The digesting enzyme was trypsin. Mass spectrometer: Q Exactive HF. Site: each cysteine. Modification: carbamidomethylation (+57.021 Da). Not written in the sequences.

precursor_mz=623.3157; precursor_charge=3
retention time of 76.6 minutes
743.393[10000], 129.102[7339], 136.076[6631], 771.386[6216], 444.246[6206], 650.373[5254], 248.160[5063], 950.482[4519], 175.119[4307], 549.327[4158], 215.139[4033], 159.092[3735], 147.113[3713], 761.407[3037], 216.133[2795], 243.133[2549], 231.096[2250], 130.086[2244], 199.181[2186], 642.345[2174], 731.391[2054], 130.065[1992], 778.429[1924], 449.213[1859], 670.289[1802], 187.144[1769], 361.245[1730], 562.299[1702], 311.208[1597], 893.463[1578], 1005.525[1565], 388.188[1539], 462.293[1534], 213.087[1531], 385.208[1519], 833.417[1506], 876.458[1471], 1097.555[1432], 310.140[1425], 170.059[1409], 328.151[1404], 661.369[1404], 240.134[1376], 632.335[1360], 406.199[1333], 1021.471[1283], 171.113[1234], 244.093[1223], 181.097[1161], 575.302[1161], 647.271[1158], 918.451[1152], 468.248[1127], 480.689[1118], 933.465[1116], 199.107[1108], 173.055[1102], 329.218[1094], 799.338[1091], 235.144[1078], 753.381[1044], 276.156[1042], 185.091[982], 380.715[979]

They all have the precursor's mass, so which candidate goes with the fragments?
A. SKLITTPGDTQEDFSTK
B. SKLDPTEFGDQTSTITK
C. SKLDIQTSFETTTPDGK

SKLDPTEFGDQTSTITK, option B. The b and y ions that match come to 4 for A, 16 for B and 5 for C.

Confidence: 0.99
Peak labels: {"y1-H2O": 129.102, "y1-NH3": 130.086, "y1": 147.113, "int(GD)": 173.055, "int(DP-CO)": 185.091, "int(TI-CO)": 187.144, "b2-NH3": 199.107, "int(DP)": 213.087, "int(TI)": 215.139, "b2": 216.133, "int(TE)": 231.096, "int(DQ)": 244.093, "y2": 248.160, "int(PTE-H2O)": 310.140, "b3-H2O": 311.208, "int(PTE)": 328.151, "b3": 329.218, "y3": 361.245, "y7-H2O^2": 380.715, "b4": 444.246, "y4": 462.293, "y5": 549.327, "b6": 642.345, "int(PTEFGD)": 647.271, "y6": 650.373, "a7": 743.393, "b7-H2O": 753.381, "y7-NH3": 761.407, "b7": 771.386, "y7": 778.429, "y8": 893.463, "b8": 918.451, "y9-NH3": 933.465, "y9": 950.482, "y10": 1097.555}